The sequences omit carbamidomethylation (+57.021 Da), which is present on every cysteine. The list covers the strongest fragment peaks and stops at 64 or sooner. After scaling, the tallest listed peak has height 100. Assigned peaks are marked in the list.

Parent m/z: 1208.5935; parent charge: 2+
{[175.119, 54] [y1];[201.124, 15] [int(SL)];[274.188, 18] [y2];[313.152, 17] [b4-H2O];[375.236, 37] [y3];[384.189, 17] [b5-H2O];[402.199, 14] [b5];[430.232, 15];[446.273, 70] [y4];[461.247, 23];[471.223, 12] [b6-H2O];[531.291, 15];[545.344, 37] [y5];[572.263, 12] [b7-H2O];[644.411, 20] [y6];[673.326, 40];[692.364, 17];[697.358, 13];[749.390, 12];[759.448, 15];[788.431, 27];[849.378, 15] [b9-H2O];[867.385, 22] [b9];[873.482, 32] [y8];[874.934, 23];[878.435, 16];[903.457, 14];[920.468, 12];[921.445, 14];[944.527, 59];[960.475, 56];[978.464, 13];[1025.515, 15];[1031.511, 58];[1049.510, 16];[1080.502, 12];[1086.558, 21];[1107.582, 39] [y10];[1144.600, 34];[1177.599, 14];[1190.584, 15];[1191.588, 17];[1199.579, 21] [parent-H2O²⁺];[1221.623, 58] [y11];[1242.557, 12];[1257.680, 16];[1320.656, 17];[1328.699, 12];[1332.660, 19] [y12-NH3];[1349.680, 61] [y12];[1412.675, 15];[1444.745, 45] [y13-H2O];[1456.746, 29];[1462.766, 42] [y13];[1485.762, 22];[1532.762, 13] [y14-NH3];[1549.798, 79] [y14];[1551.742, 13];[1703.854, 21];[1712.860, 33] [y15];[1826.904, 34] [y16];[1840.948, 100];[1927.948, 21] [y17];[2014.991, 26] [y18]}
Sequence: TASAASTNYSLQNYANDVVATVR
Match confidence: 0.99
Alternative assignments: none
Monoisotopic mass: 2415.1666 Da | Matched intensity: 51% | Measured neutral mass: 2415.172 Da | Residues the ladder does not order: T1-A5, Y14-A15, N16-D17

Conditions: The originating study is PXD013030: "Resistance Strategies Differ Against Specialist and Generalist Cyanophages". Conditions of this sample: organism: Synechococcus; treatment: cyanophage infection. Proteins were digested with trypsin. Acquisition: HCD on Q Exactive.